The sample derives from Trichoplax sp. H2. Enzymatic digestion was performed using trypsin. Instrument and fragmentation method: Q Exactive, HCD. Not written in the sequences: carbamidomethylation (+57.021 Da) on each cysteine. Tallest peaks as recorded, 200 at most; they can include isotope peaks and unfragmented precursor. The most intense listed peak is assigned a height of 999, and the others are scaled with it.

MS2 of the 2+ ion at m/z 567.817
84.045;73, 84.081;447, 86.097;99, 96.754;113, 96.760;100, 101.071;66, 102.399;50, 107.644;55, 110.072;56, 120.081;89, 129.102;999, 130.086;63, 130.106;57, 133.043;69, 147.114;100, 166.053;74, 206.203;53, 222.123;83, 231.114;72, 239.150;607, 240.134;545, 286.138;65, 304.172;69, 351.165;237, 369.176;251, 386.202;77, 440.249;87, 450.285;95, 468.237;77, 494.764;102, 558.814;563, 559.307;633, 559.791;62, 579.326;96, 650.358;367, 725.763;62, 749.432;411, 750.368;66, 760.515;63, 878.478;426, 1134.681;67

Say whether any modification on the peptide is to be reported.
No, none to report.

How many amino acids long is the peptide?
The peptide is 9 residues long.

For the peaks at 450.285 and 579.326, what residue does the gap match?
Peak-to-peak difference 129.041; matches glutamate (E), residue mass 129.043.

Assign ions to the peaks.
  147.114 y1
  450.285 y3
  579.326 y4
  650.358 y5
  749.432 y6
  878.478 y7
  386.202 b3
  494.764 b8²⁺
  129.102 y1-H2O
  130.086 y1-NH3
  239.150 b2-H2O
  240.134 b2-NH3
  369.176 b3-NH3
  468.237 b4-NH3
  101.071 a1
  558.814 precursor-H2O²⁺
  559.307 precursor-NH3²⁺
  84.045 E-H2O immonium
  84.081 K-NH3 immonium
  120.081 F immonium
  130.106 y1-H2O+i

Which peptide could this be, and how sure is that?
QKEVAEFRK (prob. 99%)

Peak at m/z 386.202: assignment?
That peak, m/z 386.202, is b3: the first 3 residues (QKE), charge 1+.

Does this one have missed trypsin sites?
2 altogether: after K2 and R8.